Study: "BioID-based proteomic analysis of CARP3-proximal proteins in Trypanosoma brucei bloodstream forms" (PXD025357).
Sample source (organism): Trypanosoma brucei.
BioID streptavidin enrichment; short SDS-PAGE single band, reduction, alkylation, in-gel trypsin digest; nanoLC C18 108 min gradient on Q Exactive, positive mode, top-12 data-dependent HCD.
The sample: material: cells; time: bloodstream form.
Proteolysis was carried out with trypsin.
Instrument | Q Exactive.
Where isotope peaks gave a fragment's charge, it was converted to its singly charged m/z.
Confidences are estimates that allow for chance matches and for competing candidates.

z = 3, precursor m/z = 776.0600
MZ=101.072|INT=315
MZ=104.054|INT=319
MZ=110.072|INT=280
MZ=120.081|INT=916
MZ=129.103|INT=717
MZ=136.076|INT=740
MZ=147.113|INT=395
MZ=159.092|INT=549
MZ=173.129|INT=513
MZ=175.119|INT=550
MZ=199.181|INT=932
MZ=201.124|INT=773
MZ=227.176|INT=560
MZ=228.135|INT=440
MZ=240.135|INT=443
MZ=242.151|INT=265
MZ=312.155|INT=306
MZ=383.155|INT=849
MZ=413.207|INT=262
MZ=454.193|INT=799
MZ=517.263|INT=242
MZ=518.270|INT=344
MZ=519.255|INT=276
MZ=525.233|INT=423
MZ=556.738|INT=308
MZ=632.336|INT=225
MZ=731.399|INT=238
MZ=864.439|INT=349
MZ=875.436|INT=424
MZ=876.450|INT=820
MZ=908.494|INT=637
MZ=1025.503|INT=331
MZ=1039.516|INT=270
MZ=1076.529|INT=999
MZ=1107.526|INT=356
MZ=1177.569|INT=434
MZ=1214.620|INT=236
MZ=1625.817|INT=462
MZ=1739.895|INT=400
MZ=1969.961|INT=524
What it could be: {"ISGVDDINNALAEHLAQLSSMK": "60%"}
Annotation: 101.072 Imm-Q | 104.054 Imm-M | 110.072 Imm-H | 129.103 y1-18 | 147.113 y1 | 173.129 a2 | 201.124 b2 | 240.135 b3-18 | 1214.620 y11 | 1739.895 y16 | 1969.961 y18